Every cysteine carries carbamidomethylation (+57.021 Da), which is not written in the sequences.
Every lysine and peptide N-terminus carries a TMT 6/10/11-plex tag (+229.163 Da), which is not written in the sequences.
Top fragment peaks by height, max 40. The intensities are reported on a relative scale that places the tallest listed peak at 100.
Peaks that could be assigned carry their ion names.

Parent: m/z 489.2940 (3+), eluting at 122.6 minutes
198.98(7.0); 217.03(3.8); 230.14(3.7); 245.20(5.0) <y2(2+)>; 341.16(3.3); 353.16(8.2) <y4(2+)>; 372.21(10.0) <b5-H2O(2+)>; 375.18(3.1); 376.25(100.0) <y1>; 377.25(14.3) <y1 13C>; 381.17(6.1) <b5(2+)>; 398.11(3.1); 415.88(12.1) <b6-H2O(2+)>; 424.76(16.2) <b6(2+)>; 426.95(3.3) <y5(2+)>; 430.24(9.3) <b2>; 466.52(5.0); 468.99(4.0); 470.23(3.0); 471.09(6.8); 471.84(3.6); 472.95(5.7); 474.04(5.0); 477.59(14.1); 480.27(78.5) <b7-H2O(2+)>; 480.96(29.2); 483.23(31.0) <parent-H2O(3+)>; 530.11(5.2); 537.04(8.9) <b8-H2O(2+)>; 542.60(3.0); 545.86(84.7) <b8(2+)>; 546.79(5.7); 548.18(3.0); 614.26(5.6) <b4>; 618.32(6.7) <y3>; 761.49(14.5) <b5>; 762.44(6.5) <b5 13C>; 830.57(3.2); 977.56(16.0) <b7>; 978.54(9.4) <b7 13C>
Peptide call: SLPSFSEIK - 99%
Modified residues: only the fixed ones | Bond coverage: 6 of 8 | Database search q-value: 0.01 | Protein: Histamine H1 receptor (HRH1, P35367) | Species: Homo sapiens | Neutral mass: 1464.860 Da | Order not fixed by the main ion series: S1-L2, P3-S4

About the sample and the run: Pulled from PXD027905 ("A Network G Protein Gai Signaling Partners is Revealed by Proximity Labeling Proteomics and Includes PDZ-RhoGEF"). This one is from Homo sapiens. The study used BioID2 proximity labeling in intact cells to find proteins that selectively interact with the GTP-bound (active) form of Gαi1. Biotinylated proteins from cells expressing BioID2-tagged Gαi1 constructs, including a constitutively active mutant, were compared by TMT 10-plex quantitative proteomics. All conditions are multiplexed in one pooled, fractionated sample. Digestion protease: trypsin. The mass spectrometer used was Orbitrap Fusion, with CID as the fragmentation method. Fragment masses are of low resolution, good to about 0.5 m/z.